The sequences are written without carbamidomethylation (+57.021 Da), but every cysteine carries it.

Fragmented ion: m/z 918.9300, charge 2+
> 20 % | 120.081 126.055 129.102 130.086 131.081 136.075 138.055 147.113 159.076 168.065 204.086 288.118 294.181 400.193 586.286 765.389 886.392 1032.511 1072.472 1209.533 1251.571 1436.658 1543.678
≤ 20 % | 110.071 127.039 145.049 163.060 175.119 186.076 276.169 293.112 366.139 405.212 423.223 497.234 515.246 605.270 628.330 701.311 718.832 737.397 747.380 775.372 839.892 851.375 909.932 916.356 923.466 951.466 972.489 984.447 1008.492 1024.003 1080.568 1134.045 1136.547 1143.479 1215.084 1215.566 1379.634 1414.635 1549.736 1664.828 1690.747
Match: SAELGGLHWGQDYEFK (confidence 0.99)
Calculated monoisotopic mass: 1835.8479 Da
Error: -1.3 ppm
Bond coverage: 14 of 15
Taxon: Homo sapiens
Order taken from the database: S1-A2
Fragment annotation:
- 147.11: y1
- 294.18: y2
- 423.22: y3
- 586.29: y4
- 701.31: y5
- 886.39: y7
- 1072.47: y8
- 1209.53: y9
- 605.27: y9(2+)
- 1379.63: y11
- 1436.66: y12
- 718.83: y12(2+)
- 1549.74: y13
- 775.37: y13(2+)
- 839.89: y14(2+)
- 159.08: b2
- 288.12: b3
- 515.25: b6
- 628.33: b7
- 765.39: b8
- 951.47: b9
- 1008.49: b10
- 1136.55: b11
- 1251.57: b12
- 1414.64: b13
- 1543.68: b14
- 1690.75: b15
- 129.10: y1-18
- 130.09: y1-17
- 276.17: y2-18
- 405.21: y3-18
- 497.23: b6-18
- 747.38: b8-18
- 131.08: a2
- 737.40: a8
- 923.47: a9
- 909.93: precursor-18(2+)
- 293.11: internal YE
- 110.07: H immonium
- 120.08: F immonium
- 136.08: Y immonium

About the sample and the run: The biological source of the sample is Homo sapiens. Frag. method: HCD.